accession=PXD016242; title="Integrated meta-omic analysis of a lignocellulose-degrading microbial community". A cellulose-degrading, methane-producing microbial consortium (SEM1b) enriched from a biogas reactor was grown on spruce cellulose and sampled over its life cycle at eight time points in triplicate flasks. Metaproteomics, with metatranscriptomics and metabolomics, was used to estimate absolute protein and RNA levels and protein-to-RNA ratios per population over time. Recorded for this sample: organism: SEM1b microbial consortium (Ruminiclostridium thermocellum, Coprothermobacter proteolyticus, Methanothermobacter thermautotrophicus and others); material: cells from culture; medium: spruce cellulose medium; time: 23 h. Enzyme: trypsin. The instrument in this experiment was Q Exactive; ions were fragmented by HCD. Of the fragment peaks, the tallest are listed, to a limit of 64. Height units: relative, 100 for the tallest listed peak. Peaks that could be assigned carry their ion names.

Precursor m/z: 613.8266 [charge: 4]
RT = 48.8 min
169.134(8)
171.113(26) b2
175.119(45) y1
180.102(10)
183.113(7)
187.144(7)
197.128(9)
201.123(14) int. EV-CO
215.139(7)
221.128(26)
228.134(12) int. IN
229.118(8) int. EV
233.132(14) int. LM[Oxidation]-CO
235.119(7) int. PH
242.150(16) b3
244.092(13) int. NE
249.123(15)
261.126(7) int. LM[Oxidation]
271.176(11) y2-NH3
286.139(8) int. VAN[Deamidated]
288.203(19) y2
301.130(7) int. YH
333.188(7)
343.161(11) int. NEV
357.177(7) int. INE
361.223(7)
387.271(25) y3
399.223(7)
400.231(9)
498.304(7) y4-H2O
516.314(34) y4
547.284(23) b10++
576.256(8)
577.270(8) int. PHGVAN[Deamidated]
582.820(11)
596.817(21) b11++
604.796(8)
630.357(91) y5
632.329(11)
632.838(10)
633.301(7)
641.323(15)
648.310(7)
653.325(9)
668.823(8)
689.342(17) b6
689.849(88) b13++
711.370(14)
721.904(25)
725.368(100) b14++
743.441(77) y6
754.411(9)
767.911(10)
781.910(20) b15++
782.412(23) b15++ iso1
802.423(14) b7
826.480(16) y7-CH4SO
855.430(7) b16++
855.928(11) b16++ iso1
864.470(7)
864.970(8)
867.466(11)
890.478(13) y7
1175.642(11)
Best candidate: LGAFYHLPHGVAN[Deamidated]ALM[Oxidation]INEVIR
Chance of being right: 98%
Mods: deamidation on N13 and oxidation on M16 | Chemical formula: C112H174N30O30S | Monoisotopic mass: 2451.2733 Da | Precursor error: +1.6 ppm | Intensity explained: 73% | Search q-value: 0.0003 | From protein: Aldehyde-alcohol dehydrogenase (Cthe_0423, A3DCI2) | Residues: 736-757 | Organism: Acetivibrio thermocellus